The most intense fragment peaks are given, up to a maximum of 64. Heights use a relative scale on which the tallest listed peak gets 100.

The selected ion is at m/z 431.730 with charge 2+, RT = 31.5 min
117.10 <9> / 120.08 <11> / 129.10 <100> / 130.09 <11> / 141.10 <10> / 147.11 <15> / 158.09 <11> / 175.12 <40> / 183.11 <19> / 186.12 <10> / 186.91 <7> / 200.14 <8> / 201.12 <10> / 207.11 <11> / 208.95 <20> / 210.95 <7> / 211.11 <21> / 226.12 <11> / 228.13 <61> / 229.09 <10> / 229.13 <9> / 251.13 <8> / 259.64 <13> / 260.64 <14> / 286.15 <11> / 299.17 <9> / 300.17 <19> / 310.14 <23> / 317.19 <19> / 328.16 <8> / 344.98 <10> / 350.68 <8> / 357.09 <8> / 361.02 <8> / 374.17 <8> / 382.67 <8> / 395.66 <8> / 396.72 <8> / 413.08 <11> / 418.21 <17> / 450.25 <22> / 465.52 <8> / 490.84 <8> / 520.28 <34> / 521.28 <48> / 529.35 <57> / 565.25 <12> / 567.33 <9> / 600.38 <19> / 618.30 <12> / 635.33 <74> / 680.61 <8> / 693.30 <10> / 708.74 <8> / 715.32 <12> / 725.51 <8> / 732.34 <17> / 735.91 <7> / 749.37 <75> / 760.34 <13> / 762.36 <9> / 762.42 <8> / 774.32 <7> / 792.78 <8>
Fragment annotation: 175.12 is y1 | 450.25 is y3 | 521.28 is y4 | 635.33 is y5 | 749.37 is y6 | 228.13 is b2 | 158.09 is y1-NH3 | 286.15 is y2-NH3 | 618.30 is y5-NH3 | 732.34 is y6-NH3 | 211.11 is b2-NH3 | 200.14 is a2 | 120.08 is Imm-F
Candidate peptides: {"INNAFQR": "very strong"}
Share of listed intensity explained: 37%; Bond coverage: 5 of 6; Order taken from the database: F5-Q6

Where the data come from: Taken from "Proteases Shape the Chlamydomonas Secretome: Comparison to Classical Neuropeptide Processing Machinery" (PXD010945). Sample origin: Chlamydomonas reinhardtii. Sample conditions: material: soluble secretome of mating gametes; extract: SDS-PAGE gel slice, tryptic digest. Digestion: trypsin. Mass spectrometer: Orbitrap Fusion.